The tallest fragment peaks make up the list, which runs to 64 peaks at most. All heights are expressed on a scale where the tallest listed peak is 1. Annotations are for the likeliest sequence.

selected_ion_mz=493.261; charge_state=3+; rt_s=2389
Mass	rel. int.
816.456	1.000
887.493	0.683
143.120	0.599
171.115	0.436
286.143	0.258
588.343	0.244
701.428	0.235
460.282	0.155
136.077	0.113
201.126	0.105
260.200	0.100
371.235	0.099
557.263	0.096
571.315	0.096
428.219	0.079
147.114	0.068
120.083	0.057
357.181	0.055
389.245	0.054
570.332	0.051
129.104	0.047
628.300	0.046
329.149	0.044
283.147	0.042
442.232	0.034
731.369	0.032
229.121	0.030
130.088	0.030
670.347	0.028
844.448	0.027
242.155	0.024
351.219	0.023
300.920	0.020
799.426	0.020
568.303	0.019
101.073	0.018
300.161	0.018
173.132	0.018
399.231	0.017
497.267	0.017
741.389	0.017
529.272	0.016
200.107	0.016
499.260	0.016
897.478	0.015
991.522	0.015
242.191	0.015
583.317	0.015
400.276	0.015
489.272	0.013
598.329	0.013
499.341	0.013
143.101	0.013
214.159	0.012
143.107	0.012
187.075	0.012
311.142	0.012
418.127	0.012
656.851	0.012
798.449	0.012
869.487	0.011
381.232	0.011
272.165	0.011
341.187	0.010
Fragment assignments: 101.07 = Q immonium | 120.08 = F immonium | 136.08 = Y immonium | 173.13 = a2+ | 201.13 = b2+ | 497.27 = y4+ | 568.30 = y5+ | 731.37 = y6+ | 844.45 = y7+ | 991.52 = y8+
Assignment: ISGQTFLYAHANR (likely, 70%); alternatively AKLEEAGVSM(ox)GEIK (long shot, 10%); alternatively something unlisted (long shot, 20%)
Different peptides fit this precursor.

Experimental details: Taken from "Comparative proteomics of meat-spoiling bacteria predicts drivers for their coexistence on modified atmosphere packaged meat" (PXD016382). Sample conditions: material: bacterial cells; medium: meat simulation medium; time: exponential growth phase. Digestion was done with trypsin. Instrument used: Q Exactive HF-X. Fragmentation used: HCD.